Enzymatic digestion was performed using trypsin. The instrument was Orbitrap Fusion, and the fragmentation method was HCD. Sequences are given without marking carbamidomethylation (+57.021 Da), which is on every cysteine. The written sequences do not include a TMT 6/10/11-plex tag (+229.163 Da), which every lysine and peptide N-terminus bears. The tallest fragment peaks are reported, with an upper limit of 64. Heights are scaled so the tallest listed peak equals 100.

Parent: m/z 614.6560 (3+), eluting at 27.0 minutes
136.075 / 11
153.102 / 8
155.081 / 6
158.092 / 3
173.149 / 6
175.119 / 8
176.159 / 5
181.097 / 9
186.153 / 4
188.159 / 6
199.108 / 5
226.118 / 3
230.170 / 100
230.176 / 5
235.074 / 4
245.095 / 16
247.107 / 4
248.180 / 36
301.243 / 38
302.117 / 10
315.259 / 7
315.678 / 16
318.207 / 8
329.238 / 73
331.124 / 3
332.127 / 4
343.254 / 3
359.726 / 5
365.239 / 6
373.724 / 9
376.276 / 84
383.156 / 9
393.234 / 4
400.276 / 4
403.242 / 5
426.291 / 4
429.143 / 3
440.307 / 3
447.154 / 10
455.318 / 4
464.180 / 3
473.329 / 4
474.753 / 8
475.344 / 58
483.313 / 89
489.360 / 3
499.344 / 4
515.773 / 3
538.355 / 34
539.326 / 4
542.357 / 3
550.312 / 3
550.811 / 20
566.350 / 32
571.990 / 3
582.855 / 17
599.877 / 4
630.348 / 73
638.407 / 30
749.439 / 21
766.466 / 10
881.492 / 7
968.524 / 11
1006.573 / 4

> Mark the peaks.
376.276 -> y1 | 475.344 -> y2 | 638.407 -> y3 | 766.466 -> y4 | 881.492 -> y5 | 968.524 -> y6 | 329.238 -> b1 | 426.291 -> b2 | 483.313 -> b3 | 630.348 -> b4 | 749.439 -> y4-NH3 | 566.350 -> b4-CH4SO | 301.243 -> a1 | 455.318 -> a3 | 155.081 -> int(PG) | 235.074 -> int(M[Oxidation]S) | 245.095 -> int(M[Oxidation]P) | 302.117 -> int(PGM[Oxidation]) | 331.124 -> int(SDQ) | 332.127 -> int(PM[Oxidation]S) | 447.154 -> int(PM[Oxidation]SD) | 136.075 -> Y immonium | 230.170 -> cleaved tag

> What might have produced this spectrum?
VPGM[Oxidation]PM[Oxidation]SDQYVK, confident

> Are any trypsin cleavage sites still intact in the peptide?
There are none.

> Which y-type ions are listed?
y1, y2, y3, y4, y5 and y6.

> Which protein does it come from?
AP-3 complex subunit delta-1 (Ap3d1, F7F0K5), residues 715 to 726.

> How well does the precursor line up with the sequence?
theoretical_mz=614.6562; error=-0.4 ppm.